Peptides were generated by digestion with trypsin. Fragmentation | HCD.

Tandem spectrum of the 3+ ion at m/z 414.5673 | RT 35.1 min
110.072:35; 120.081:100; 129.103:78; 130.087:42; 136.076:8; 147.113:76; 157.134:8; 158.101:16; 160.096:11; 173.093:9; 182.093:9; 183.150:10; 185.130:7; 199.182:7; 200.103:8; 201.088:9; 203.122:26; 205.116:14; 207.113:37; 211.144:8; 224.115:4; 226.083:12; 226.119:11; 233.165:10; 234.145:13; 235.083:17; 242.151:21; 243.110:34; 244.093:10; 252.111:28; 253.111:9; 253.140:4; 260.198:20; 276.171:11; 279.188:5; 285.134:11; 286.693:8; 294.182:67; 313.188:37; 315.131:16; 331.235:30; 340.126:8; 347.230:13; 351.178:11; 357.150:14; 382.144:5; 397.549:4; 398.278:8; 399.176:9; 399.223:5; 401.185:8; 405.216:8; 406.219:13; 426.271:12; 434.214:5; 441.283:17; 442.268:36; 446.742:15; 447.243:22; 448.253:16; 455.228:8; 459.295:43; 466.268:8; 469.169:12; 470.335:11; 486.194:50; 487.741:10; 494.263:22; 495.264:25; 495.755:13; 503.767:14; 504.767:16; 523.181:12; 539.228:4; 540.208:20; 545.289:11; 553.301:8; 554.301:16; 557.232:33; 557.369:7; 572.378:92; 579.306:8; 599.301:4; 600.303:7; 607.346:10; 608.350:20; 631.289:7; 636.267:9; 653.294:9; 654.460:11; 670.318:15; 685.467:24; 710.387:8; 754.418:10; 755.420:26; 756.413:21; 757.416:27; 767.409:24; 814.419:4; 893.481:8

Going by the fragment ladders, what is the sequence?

A precursor at m/z 414.5673 with charge 3+ means a neutral mass of 1240.680 Da.

y-ion ladder, read starting at the C-terminus, from H2O plus a proton (19.018):
y1 147.113: +128.095 = K
y2 260.198: +113.085 = L/I
y3 331.235: +71.037 = A
y4 459.295: +128.060 = Q
y5 572.378: +113.083 = L/I
y6 685.467: +113.089 = L/I
Remainder from the last y ion to MH+: 556.22 = an unassigned stretch

b ladder (N-terminus first), start = proton (1.007):
b2 243.110: +242.103 = a gap, perhaps N + Q
b3 357.150: +114.040 = N
b4 486.194: +129.044 = E
b5 557.232: +71.038 = A
b6 670.318: +113.086 = L/I

Together the steps give {242.103}NEALLQALK, with each open stretch written as its mass. Read L as L or I.

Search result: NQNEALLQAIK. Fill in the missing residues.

- NQ: calculated 242.102, observed 242.103
The peptide's calculated mass is 1240.678 Da.

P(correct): 99%
Labelled peaks: 147.113 y1 | 260.198 y2 | 331.235 y3 | 459.295 y4 | 572.378 y5 | 286.693 y5^2 | 685.467 y6 | 243.110 b2 | 357.150 b3 | 486.194 b4 | 557.232 b5 | 670.318 b6 | 129.103 y1-H2O | 130.087 y1-NH3 | 441.283 y4-H2O | 442.268 y4-NH3 | 226.083 b2-NH3 | 340.126 b3-NH3 | 469.169 b4-NH3 | 539.228 b5-H2O | 540.208 b5-NH3 | 653.294 b6-NH3 | 313.188 internal-LQA | 315.131 internal-NEA | 426.271 internal-ALLQ